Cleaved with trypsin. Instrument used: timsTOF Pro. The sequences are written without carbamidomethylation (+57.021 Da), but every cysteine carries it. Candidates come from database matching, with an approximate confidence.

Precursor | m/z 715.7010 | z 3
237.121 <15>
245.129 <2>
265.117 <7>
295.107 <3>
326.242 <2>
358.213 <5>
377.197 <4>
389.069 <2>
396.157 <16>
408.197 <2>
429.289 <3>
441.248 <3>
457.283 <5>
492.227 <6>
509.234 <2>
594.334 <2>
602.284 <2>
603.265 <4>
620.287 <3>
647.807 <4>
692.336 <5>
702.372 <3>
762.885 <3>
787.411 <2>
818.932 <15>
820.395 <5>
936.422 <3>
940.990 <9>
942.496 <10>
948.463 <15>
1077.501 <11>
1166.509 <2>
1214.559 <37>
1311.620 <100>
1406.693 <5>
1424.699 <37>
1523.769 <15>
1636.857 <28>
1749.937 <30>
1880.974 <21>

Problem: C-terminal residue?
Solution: Lysine (K)

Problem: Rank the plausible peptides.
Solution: TYMLLVLPHEGASLQDTEK
Probability correct: 0.99
Lower-ranked matches: none found

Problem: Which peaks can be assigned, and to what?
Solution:
| m/z | ion |
|---|---|
| 1311.62 | y12 |
| 1424.70 | y13 |
| 1214.56 | y11 |
| 1749.94 | y16 |
| 1636.86 | y15 |
| 1880.97 | y17 |
| 396.16 | b3 |
| 948.46 | y9 |
| 818.93 | y15²⁺ |
| 237.12 | a2 |
| 1523.77 | y14 |
| 1077.50 | y10 |
| 940.99 | y17²⁺ |
| 265.12 | b2 |
| 492.23 | y4 |
| 820.40 | y7 |
| 1406.69 | y13-H2O |
| 457.28 | internal MLLV |
| 358.21 | internal MLL |
| 603.27 | y5-NH3 |
| 377.20 | y3 |
| 620.29 | y5 |
| 509.23 | b4 |
| 245.13 | internal ML |
| 602.28 | y5-H2O |
| 408.20 | internal YML |
| 326.24 | internal LLV |

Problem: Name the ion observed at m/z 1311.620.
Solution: You are looking at y12 at m/z 1311.620, which corresponds to the last 12 residues (PHEGASLQDTEK), charge 1+.

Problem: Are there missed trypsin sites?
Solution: It has none.

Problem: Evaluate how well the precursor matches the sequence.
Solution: The calculated value is m/z 715.7014, and the resulting error is -0.6 ppm.